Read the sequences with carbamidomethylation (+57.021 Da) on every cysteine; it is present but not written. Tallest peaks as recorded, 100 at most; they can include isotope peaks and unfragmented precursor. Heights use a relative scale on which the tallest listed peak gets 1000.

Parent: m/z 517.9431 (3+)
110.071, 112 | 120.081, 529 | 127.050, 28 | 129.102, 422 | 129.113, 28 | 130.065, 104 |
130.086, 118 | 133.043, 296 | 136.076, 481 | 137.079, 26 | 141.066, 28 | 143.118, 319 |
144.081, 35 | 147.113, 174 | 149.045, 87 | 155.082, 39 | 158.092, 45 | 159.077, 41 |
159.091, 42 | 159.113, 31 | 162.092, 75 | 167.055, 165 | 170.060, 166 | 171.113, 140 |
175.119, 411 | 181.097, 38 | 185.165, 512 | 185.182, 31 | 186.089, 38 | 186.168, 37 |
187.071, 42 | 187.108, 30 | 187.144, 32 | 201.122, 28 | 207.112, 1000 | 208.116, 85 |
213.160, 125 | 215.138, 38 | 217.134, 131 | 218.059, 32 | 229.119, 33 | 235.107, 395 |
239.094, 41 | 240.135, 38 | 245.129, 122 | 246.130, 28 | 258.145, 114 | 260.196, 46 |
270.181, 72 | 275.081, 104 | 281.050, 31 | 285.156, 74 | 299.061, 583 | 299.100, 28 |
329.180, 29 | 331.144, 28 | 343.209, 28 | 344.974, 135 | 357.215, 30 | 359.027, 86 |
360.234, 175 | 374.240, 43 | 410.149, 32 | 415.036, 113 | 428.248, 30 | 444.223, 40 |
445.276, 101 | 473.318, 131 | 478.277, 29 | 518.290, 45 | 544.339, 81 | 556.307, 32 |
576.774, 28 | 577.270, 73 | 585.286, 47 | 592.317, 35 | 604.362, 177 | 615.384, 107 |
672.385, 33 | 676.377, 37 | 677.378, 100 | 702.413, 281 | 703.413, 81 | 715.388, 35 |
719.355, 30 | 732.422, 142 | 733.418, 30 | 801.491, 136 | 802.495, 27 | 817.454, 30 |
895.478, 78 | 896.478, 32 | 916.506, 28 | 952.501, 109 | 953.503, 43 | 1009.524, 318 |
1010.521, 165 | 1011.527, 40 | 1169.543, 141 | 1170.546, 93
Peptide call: VLGLCGGYQMLGKR - 0.99
PTMs: only the fixed ones | Explained intensity: 35% | Backbone bonds with an ion: 11 of 13 | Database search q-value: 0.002 | Observed mass: 1550.807 Da | Residues the ladder does not order: V1-L2, G12-K13
Peak annotations: imm R 129.113; imm C(cam) 133.043; imm Y 136.076; imm Y iso1 137.079; y1-NH3 158.092; y1 175.119; a2 185.165; a2 iso1 186.168; b2 213.160; b3 270.181; internal CGG 275.081; internal GLC 331.144; y3-NH3 343.209; y3 360.234; y4 473.318; y10-NH3^2 576.774; y10^2 585.286; y5 604.362; y6-NH3 715.388; y6 732.422; y6 iso1 733.418; y7 895.478; y7 iso1 896.478; y8 952.501; y8 iso1 953.503; y9 1009.524; y9 iso1 1010.521; y9 iso2 1011.527; y10 1169.543; y10 iso1 1170.546

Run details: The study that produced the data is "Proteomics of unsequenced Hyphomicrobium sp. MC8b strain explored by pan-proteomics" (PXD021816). The biological material was derived from Hyphomicrobium sp. MC8b. Experimental condition: strain: MC8b; material: cells; medium: mineral minimal medium; time: exponential phase; genome: PRJEB40967. Peptides were generated by digestion with trypsin. Instrument of acquisition: Q Exactive HF.